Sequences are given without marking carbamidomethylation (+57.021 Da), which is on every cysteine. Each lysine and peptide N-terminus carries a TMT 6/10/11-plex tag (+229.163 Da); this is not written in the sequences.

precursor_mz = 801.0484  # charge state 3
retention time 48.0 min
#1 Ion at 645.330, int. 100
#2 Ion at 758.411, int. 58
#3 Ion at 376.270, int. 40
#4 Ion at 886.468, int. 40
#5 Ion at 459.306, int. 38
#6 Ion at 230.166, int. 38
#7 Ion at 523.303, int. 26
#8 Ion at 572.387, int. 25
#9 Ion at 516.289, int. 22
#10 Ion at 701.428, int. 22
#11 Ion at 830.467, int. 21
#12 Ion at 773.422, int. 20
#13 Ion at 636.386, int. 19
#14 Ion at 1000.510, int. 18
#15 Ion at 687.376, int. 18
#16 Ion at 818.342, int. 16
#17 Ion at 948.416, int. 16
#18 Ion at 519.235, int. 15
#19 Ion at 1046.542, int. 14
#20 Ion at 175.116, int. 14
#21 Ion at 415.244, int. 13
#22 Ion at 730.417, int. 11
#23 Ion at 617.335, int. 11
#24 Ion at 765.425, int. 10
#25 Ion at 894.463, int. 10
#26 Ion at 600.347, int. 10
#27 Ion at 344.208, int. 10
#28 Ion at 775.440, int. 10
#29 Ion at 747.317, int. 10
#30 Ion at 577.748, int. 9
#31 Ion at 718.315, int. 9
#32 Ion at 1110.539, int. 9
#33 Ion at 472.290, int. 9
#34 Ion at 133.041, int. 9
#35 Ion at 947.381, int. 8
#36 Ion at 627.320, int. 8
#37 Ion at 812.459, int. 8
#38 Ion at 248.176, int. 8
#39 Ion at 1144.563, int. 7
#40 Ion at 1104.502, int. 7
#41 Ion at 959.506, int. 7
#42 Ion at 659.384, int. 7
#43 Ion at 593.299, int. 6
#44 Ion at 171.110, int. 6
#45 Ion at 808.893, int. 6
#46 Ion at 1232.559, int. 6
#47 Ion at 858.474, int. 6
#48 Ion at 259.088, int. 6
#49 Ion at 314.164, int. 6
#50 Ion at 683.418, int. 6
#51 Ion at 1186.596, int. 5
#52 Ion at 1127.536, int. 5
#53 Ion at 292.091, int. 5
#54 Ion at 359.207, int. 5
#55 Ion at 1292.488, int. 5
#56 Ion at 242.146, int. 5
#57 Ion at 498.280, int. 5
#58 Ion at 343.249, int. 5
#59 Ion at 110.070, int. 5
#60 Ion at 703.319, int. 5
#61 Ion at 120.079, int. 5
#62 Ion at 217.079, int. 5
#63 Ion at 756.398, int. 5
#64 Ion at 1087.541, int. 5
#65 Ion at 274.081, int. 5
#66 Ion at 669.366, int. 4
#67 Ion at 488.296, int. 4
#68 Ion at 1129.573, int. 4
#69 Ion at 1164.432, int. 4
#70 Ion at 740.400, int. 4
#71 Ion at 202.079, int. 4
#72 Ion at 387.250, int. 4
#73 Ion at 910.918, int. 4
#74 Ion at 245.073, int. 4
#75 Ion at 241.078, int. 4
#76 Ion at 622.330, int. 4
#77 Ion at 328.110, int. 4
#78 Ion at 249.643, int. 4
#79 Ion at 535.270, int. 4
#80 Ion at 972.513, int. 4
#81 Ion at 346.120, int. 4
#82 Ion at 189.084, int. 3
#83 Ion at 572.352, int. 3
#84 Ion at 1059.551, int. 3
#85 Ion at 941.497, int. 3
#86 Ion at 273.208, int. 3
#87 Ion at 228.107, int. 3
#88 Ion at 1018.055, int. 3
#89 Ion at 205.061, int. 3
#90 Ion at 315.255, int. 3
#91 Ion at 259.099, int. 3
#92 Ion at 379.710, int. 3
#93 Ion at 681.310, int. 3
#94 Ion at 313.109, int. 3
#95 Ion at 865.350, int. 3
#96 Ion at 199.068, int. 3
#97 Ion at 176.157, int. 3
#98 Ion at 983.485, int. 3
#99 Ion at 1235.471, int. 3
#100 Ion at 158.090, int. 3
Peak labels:
y1 +K	376.270
y2 +M[Oxidation]	523.303
y3 +L	636.386
y4 +E	765.425
y5 +E	894.463
y7 +SE	1110.539
b1 +N	344.208
b2 +A	415.244
b3 +T	516.289
b4 +E	645.330
b5 +L	758.411
b6 +Q	886.468
b7 +N	1000.510
b8 +S	1087.541
b9 +G	1144.563
y2-CH4SO	459.306
y3-CH4SO	572.387
y4-CH4SO	701.428
y5-CH4SO	830.467
y6-CH4SO	959.506
y7-CH4SO	1046.542
b3-H2O	498.280
b4-H2O	627.320
b5-H2O	740.400
b7-NH3	983.485
b9-NH3	1127.536
a2	387.250
a3	488.296
a4	617.335
a5	730.417
a6	858.474
a7	972.513
a8	1059.551
int SE-CO	189.084
int SE-H2O	199.068
int NS	202.079
int GM[Oxidation]	205.061
int SE	217.079
int EE-H2O	241.078
int LQ	242.146
int EE	259.088
int NSG	259.099
int SGM[Oxidation]-H2O	274.081
int SGM[Oxidation]	292.091
int SEE-H2O	328.110
int SEE	346.120
intact tag	230.166
Sequence: NATELQNSGM[Oxidation]SEEELM[Oxidation]K
Conf.: 0.99
Runners-up: -
Intensity explained: 66% | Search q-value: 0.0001 | Measured neutral mass: 2400.123 Da | Stretches of unproven order: S11-E12
Looks chimeric with: ECPSDECGAGVFM[Oxidation]GSHFDR/3 at m/z 801.66, with y1 175.116, b2 519.235, b4 703.319, y6 718.315, b5 818.342, y7 865.350, b6 947.381, b8 1164.432, b9 1235.471, b10 1292.488

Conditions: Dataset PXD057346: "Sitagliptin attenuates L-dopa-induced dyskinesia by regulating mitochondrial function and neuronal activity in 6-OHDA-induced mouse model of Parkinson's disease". The biological material was derived from Mus musculus. Sample conditions: run type: fraction series; material: striatum; mixed conditions: vehicle + L-dopa and sitagliptin + L-dopa; fraction: fraction 01. Digest: trypsin. Instrument used: Orbitrap Exploris 240. Fragmentation used: HCD.